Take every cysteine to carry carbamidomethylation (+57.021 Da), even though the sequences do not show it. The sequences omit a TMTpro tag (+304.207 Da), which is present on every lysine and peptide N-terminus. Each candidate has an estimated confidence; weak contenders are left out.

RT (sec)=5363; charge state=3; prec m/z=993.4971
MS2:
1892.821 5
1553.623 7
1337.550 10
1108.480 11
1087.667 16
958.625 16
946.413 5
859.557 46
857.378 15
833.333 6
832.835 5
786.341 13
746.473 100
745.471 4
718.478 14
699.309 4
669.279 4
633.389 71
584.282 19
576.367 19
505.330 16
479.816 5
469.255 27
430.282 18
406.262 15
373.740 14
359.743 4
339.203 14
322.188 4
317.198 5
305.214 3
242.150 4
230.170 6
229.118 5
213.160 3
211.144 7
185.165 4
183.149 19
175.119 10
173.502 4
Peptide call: TVAGIIVEPIQSEGGDNHASDDFFR - almost certain, 99%
Modifications: only the fixed ones
Calculated mass: 2977.4742 Da
Cleavages seen: 18 of 24
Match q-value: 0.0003
Organism: Rattus norvegicus
Neutral mass: 2977.469 Da
Explained peaks:
y1	175.119
int. PI-28	183.149
int. IV-28	185.165
int. PI	211.144
int. IV	213.160
int. VE	229.118
int. IQ	242.150
tag ion	305.214
y2	322.188
int. PIQ	339.203
b1	406.262
y3	469.255
b2	505.330
b3	576.367
y4	584.282
b4	633.389
y12(2+)	669.279
y5	699.309
a5	718.478
b5	746.473
y6	786.341
y15-17(2+)	832.835
y15-17(2+) iso1	833.333
y7	857.378
b6	859.557
y17(2+)	946.413
b7	958.625
b8	1087.667
y9	1108.480
y12	1337.550
y14	1553.623

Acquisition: The sample derives from Rattus norvegicus. Sample details: material: whole brain. The protease used was trypsin. Note that the data were acquired on Orbitrap Fusion with HCD fragmentation.